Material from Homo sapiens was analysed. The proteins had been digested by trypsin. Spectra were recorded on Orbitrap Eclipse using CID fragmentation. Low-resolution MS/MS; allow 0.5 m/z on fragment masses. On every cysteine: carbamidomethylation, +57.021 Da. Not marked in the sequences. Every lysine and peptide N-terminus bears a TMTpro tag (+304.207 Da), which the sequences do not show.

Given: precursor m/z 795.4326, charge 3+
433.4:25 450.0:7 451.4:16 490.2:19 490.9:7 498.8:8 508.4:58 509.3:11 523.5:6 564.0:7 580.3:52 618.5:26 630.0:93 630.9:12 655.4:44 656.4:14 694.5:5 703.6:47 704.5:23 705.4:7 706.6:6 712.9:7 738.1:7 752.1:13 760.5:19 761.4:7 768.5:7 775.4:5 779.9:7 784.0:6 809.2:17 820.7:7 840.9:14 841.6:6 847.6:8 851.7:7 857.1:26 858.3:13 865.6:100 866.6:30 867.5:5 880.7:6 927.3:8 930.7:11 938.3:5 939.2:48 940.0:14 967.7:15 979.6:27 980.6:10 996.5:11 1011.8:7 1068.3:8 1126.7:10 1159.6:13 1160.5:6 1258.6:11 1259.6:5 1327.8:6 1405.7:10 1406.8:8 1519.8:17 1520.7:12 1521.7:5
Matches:
- ESGMSSLYVFNPIFGK (very high, 99%)
Modifications: only the fixed ones
Error: +0.7 ppm
Share of listed intensity explained: 71%
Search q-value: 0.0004
Measured neutral mass: 2383.276 Da
Order not shown by the fragments: E1-L7
What each peak is:
433.4 25 y5++ or y1-H2O
450.0 7 ?
451.4 16 y1
490.2 19 ?
490.9 7 ?
498.8 8 b7++
508.4 58 y2
509.3 11 y2 M+1
523.5 6 ?
564.0 7 y7++
580.3 52 b8++
618.5 26 ?
630.0 93 b9++
630.9 12 ?
655.4 44 y3
656.4 14 y3 M+1
694.5 5 b10-H2O++
703.6 47 b10++
704.5 23 ?
705.4 7 ?
706.6 6 ?
712.9 7 ?
738.1 7 ?
752.1 13 ?
760.5 19 b11++
761.4 7 ?
768.5 7 y4
775.4 5 ?
779.9 7 ?
784.0 6 ?
809.2 17 b12++
820.7 7 ?
840.9 14 ?
841.6 6 ?
847.6 8 y5-H2O
851.7 7 ?
857.1 26 ?
858.3 13 ?
865.6 100 y5
866.6 30 y5 M+1
867.5 5 ?
880.7 6 ?
927.3 8 ?
930.7 11 ?
938.3 5 ?
939.2 48 b14++
940.0 14 ?
967.7 15 b15++ or y15-NH3++
979.6 27 y6
980.6 10 y6 M+1
996.5 11 b7
1011.8 7 ?
1068.3 8 ?
1126.7 10 y7
1159.6 13 b8
1160.5 6 b8 M+1
1258.6 11 b9
1259.6 5 b9 M+1
1327.8 6 ?
1405.7 10 b10
1406.8 8 b10 M+1
1519.8 17 b11
1520.7 12 b11 M+1
1521.7 5 ?